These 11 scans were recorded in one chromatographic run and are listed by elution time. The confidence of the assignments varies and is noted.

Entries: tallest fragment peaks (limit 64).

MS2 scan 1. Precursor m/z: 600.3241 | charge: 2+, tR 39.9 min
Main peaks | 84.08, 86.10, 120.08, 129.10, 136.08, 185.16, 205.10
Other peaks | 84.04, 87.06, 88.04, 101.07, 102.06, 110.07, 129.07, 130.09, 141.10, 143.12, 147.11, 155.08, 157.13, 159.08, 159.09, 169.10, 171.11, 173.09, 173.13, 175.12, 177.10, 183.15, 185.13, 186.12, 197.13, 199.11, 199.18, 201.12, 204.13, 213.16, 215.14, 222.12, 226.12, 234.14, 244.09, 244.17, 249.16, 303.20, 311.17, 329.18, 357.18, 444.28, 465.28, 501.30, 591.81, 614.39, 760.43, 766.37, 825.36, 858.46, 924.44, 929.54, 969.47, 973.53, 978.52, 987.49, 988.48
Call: VIEDELGPISK
Est. probability: 0.90
PTMs: none
Calculated monoisotopic mass: 1198.6445 Da
Precursor error: -9.1 ppm
Cleavages seen: 7 of 10
Protein match: Protein kinase domain-containing protein (PTTT1_LOCUS25786, A0A8J9T4J0)
Protein positions: 170-180
Annotation: 147.11 (y1); 234.14 (y2); 444.28 (y4); 501.30 (y5); 614.39 (y6); 858.46 (y8); 987.49 (y9); 213.16 (b2); 129.10 (y1-H2O); 130.09 (y1-NH3); 969.47 (y9-H2O); 185.16 (a2); 591.81 (precursor-NH3++); 84.04 (Imm-E-H2O); 84.08 (Imm-K-NH3); 86.10 (Imm-L/I); 88.04 (Imm-D); 102.06 (Imm-E)

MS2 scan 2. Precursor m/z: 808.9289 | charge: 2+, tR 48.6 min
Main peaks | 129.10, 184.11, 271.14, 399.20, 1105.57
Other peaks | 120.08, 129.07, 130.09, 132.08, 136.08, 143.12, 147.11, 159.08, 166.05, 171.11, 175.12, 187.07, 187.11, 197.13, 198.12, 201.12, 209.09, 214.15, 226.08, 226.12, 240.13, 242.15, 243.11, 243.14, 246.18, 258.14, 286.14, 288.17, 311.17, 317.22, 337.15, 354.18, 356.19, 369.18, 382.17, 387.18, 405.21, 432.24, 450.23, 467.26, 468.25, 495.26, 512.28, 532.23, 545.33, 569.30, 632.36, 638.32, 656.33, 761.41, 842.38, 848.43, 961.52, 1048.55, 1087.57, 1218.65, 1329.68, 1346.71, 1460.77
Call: (cam)-VNQIGSISESIDAVK
Est. probability: 0.75
Annotation: 147.11 (y1); 246.18 (y2); 317.22 (y3); 432.24 (y4); 545.33 (y5); 632.36 (y6); 761.41 (y7); 848.43 (y8); 961.52 (y9); 1048.55 (y10); 1105.57 (y11); 1218.65 (y12); 1346.71 (y13); 1460.77 (y14); 271.14 (b2); 399.20 (b3); 512.28 (b4); 569.30 (b5); 656.33 (b6); 130.09 (y1-NH3); 1087.57 (y11-H2O); 1329.68 (y13-NH3); 382.17 (b3-NH3); 495.26 (b4-NH3); 638.32 (b6-H2O); 129.10 (a1); 243.14 (a2); 143.12 (int(IG-CO)); 159.08 (int(DA-CO)); 171.11 (int(IG)); 187.07 (int(DA)); 201.12 (int(SI)); 214.15 (int(QI-CO)); 240.13 (int(IGS-H2O)); 242.15 (int(QI)); 243.11 (int(NQ)); 258.14 (int(IGS)); 286.14 (int(DAV)); 356.19 (int(NQI)); 387.18 (int(SIDA))

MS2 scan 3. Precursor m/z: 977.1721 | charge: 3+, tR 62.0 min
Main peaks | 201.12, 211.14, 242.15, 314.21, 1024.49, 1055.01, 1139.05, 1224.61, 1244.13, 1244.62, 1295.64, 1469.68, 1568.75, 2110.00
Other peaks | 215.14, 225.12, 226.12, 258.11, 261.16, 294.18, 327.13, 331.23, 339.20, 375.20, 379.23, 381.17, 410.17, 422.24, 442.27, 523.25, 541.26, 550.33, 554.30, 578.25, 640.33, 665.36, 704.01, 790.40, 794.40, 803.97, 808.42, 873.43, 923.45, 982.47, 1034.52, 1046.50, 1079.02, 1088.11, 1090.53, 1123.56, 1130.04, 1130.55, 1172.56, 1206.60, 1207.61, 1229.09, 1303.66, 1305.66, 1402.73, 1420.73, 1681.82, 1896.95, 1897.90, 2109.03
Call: TVLQPLPAPDNT(fo)IVM(ox)ATVTEEDKQFK
Est. probability: 0.80
Annotation: 294.18 (y2); 422.24 (y3); 550.33 (y4); 665.36 (y5); 794.40 (y6); 923.45 (y7); 1024.49 (y8); 1123.56 (y9); 1224.61 (y10); 1295.64 (y11); 1897.90 (y16); 2110.00 (y18); 1244.62 (y22++); 201.12 (b2); 314.21 (b3); 442.27 (b4); 1206.60 (y10-H2O); 1046.50 (y18-H2O++); 1130.55 (y20-H2O++); 211.14 (int(PL)); 226.12 (int(QP)); 242.15 (int(LQ)); 327.13 (int(PDN)); 339.20 (int(LQP)); 379.23 (int(PLPA)); 381.17 (int(PAPD)); 1207.61 (y10-H2O isotope)

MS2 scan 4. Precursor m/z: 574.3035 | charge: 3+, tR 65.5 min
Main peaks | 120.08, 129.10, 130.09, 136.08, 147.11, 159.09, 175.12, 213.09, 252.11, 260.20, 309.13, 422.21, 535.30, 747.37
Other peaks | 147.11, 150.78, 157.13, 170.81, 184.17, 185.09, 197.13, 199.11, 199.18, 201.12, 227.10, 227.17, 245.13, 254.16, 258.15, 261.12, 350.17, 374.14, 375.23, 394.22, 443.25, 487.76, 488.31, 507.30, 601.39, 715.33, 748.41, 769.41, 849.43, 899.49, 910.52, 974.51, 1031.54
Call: (cam)-GHGLIPDPEM(ox)LLDLK
Est. probability: 0.55
Alternatives: GH(cam)GLIPDPEM(ox)LLDLK, probability 0.15
Positional isomers that this scan does not fully resolve.
Annotation (best match): 147.11 (y1); 260.20 (y2); 375.23 (y3); 488.31 (y4); 601.39 (y5); 748.41 (y6); 974.51 (y8); 487.76 (y8++); 252.11 (b2); 309.13 (b3); 422.21 (b4); 535.30 (b5); 747.37 (b7); 129.10 (y1-H2O); 130.09 (y1-NH3); 910.52 (y8-CH4SO); 394.22 (a4); 507.30 (a5); 185.09 (int(PD-CO)); 199.11 (int(PE-CO)); 199.18 (int(LI-CO)); 213.09 (int(PD)); 227.10 (int(PE)); 227.17 (int(LI)); 715.33 (int(PEM(ox)LLD))

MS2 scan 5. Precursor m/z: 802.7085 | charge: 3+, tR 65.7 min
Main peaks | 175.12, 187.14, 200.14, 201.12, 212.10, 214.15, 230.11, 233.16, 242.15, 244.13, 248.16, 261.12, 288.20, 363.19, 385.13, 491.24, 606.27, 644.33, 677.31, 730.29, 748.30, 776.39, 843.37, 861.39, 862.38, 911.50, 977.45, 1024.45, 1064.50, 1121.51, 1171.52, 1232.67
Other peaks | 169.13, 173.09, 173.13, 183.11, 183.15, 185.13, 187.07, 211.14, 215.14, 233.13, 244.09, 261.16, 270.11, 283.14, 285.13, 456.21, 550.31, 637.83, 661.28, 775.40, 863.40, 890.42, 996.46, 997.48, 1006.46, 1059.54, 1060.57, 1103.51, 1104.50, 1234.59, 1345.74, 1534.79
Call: HFNDFSLYFLGSSNVADGADTK via the M+1 peak
Est. probability: 0.99
PTMs: none
Calculated monoisotopic mass: 2404.0972 Da
Cleavages seen: 16 of 21
Protein match: Lactoylglutathione lyase (GLXI, B7G085)
Protein positions: 192-213
Annotation: 248.16 (y2); 363.19 (y3); 491.24 (y5); 606.27 (y6); 677.31 (y7); 776.39 (y8); 890.42 (y9); 977.45 (y10); 1064.50 (y11); 1121.51 (y12); 1234.59 (y13); 285.13 (b2); 661.28 (b5); 748.30 (b6); 861.39 (b7); 1024.45 (b8); 1171.52 (b9); 173.09 (y3-H2O++); 1103.51 (y12-H2O); 730.29 (b6-H2O); 843.37 (b7-H2O); 1006.46 (b8-H2O); 173.13 (int(SL-CO)); 183.11 (int(SL-H2O)); 187.07 (int(AD)); 201.12 (int(SL)); 233.16 (int(FL-CO)); 244.09 (int(ADG)); 261.16 (int(FL)); 1104.50 (y12-H2O isotope)

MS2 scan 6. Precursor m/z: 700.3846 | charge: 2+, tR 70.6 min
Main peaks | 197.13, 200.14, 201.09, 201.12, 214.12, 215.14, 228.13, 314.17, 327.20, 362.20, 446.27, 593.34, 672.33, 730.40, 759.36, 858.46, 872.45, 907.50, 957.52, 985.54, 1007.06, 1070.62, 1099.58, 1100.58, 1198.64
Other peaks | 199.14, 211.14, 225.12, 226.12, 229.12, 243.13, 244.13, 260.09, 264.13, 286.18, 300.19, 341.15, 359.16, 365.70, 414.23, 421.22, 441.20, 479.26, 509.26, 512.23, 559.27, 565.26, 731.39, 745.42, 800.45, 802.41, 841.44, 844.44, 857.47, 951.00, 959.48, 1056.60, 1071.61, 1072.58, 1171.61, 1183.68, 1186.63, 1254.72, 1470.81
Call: TVVNLLSYFSQK via the M+1 peak
Est. probability: 0.99
PTMs: none
Calculated monoisotopic mass: 1397.7555 Da
Cleavages seen: 7 of 11
Protein match: Threonine synthase (PTTT1_LOCUS11815, A0A8J9SHN8)
Protein positions: 119-130
Annotation: 362.20 (y3); 672.33 (y5); 759.36 (y6); 872.45 (y7); 985.54 (y8); 1099.58 (y9); 1198.64 (y10); 201.12 (b2); 300.19 (b3); 414.23 (b4); 327.20 (int(VNL)); 1100.58 (y9 isotope)

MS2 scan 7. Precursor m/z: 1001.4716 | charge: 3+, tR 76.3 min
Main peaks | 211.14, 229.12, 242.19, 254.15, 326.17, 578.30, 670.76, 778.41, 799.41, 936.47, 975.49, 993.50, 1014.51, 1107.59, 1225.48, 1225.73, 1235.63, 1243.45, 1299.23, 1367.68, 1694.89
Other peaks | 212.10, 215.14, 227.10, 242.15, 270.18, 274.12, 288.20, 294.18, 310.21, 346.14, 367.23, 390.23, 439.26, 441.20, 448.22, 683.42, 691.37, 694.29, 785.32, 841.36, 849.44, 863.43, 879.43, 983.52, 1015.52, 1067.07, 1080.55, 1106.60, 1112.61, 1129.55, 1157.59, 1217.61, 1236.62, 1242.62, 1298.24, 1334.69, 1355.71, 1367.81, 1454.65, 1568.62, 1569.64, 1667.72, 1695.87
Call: HPELGC(cam)FGDDDPIDVVEIGSASLGMGSVK via the M+1 peak
Est. probability: 0.99
PTMs: carbamidomethylation on C6
Calculated monoisotopic mass: 3000.3845 Da
Cleavages seen: 14 of 28
Protein match: inorganic diphosphatase (PTTT1_LOCUS15833, A0A8J9S6N0)
Protein positions: 57-85
Annotation: 390.23 (y4); 578.30 (y6); 691.37 (y7); 778.41 (y8); 849.44 (y9); 936.47 (y10); 993.50 (y11); 1235.63 (y13); 1334.69 (y14); 694.29 (b6); 841.36 (b7); 1243.45 (b11); 670.76 (b12++); 1568.62 (b14); 975.49 (y11-H2O); 1217.61 (y13-H2O); 346.14 (b3-H2O); 326.17 (int(DPI))

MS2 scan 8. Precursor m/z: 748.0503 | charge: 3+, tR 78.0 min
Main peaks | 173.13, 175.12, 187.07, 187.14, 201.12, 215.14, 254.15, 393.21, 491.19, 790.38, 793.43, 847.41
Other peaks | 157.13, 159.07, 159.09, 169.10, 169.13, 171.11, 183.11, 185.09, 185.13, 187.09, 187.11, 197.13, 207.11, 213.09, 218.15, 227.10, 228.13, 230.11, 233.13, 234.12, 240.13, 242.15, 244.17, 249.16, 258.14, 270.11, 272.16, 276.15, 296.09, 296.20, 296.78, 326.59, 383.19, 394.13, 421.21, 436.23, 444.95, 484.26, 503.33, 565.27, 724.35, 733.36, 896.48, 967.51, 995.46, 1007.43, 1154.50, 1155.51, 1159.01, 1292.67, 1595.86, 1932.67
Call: LGFTILQSNIFC(cam)GGPAEGGFR via the M+1 peak
Est. probability: 0.85
PTMs: carbamidomethylation on C12
Calculated monoisotopic mass: 2240.1048 Da
Cleavages seen: 9 of 20
Protein match: N-acetyltransferase domain-containing protein (PHATRDRAFT_49635, B7GBA6)
Protein positions: 207-227
Annotation: 175.12 (y1); 436.23 (y4); 565.27 (y5); 733.36 (y7); 790.38 (y8); 847.41 (y9); 1007.43 (y10); 1154.50 (y11); 171.11 (b2); 1155.51 (y11 isotope)

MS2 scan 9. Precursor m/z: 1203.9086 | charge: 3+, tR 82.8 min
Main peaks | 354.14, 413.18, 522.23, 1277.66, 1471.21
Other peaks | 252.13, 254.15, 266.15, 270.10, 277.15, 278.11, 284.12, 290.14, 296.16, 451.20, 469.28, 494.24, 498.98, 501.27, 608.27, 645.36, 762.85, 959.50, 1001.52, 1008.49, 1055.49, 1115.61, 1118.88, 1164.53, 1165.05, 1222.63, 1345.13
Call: C(pyrocam)LPPAM(ox)PGVTFLSGGTSEEDSSIYLNEINKIDR
Est. probability: 0.35
Annotation: 290.14 (y2); 645.36 (y5); 1001.52 (y8); 501.27 (y8++); 1471.21 (y27++); 354.14 (b3); 451.20 (b4); 522.23 (b5); 494.24 (a5); 254.15 (int(PGV)); 266.15 (int(PPA)); 277.15 (int(IY)); 413.18 (int(PPAM(ox)))

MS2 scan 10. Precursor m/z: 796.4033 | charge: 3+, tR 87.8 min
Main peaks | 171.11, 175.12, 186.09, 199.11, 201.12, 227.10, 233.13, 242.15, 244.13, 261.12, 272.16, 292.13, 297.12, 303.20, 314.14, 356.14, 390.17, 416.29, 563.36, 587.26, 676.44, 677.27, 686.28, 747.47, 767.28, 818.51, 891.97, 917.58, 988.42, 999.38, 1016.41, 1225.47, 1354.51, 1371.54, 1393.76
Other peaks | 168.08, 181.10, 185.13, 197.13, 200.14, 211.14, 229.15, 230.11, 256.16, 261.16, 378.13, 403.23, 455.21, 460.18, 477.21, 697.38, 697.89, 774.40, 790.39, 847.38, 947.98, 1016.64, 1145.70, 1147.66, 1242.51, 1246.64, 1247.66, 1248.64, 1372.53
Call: QGQYQPYEPEEVVAALFIGVK, carrying a sodium ion in place of a proton (+21.982 Da) at an undetermined site
Est. probability: 0.90
Annotation: 303.20 (y3); 416.29 (y4); 563.36 (y5); 676.44 (y6); 747.47 (y7); 818.51 (y8); 917.58 (y9); 1016.64 (y10); 1145.70 (y11); 1393.76 (y13); 697.38 (y13++); 891.97 (y16++); 186.09 (b2); 314.14 (b3); 477.21 (b4); 1242.51 (b10); 1371.54 (b11); 229.15 (y2-NH3); 168.08 (b2-H2O); 297.12 (b3-NH3); 460.18 (b4-NH3); 587.26 (b5-H2O); 847.38 (b7-H2O); 1225.47 (b10-NH3); 1354.51 (b11-NH3); 790.39 (precursor-H2O+++); 171.11 (int(VA)); 185.13 (int(AL)); 199.11 (int(EP-CO)); 227.10 (int(EP)); 233.13 (int(PY-CO)); 242.15 (int(VAA)); 256.16 (int(AAL)); 261.12 (int(PY)); 261.16 (int(LF)); 292.13 (int(QY)); 378.13 (int(EPE(na))); 390.17 (int(PYE)); 403.23 (int(AALF)); 767.28 (int(PYEPE(na)E)); 697.89 (y13++ isotope)

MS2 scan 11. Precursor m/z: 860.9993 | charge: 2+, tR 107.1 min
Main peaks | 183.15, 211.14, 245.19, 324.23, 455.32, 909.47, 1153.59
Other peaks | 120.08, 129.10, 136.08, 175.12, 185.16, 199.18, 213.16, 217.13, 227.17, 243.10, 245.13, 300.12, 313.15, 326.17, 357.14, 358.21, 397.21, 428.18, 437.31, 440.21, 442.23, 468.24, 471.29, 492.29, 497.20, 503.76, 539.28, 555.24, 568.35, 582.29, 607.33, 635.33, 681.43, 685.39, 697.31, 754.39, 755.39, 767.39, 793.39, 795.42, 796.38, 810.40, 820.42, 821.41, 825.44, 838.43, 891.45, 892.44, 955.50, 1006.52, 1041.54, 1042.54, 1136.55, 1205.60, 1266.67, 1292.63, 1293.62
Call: LVDNPLDAAPFLPLLL
Est. probability: 0.99
PTMs: none
Calculated monoisotopic mass: 1719.9811 Da
Precursor error: +1.7 ppm
Cleavages seen: 10 of 15
Protein match: ABC transporter domain-containing protein (PHATRDRAFT_27838, B7G0T6)
Protein positions: 260-275
Cleavage: one end was not made by the enzyme
Annotation: 245.19 (y2); 455.32 (y4); 213.16 (b2); 442.23 (b4); 539.28 (b5); 767.39 (b7); 838.43 (b8); 909.47 (b9); 1006.52 (b10); 1153.59 (b11); 1266.67 (b12); 227.17 (y2-H2O); 437.31 (y4-H2O); 635.33 (b6-NH3); 820.42 (b8-H2O); 821.41 (b8-NH3); 891.45 (b9-H2O); 892.44 (b9-NH3); 1136.55 (b11-NH3); 185.16 (a2); 324.23 (int(LPL)); 326.17 (int(PLD)); 358.21 (int(PFL)); 397.21 (int(PLDA)); 440.21 (int(DNPL)); 468.24 (int(PLDAA)); 471.29 (int(FLPL)); 568.35 (int(PFLPL)); 120.08 (Imm-F)

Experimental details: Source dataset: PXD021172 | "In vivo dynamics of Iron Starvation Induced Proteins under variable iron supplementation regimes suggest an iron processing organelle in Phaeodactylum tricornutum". Sample origin: Phaeodactylum tricornutum. The study follows the in vivo localisation of fluorescently tagged iron starvation induced proteins in the diatom Phaeodactylum tricornutum under different iron sources and iron status. A global proteomic analysis compared iron-deficient cells with iron-deficient cells exposed to the siderophore-analogue gallium-desferrichrome (Ga(III)-DFCH) to identify cellular responses to siderophores. Recorded for this sample: material: cells. The proteins had been digested by trypsin. MS instrument: Q Exactive Plus.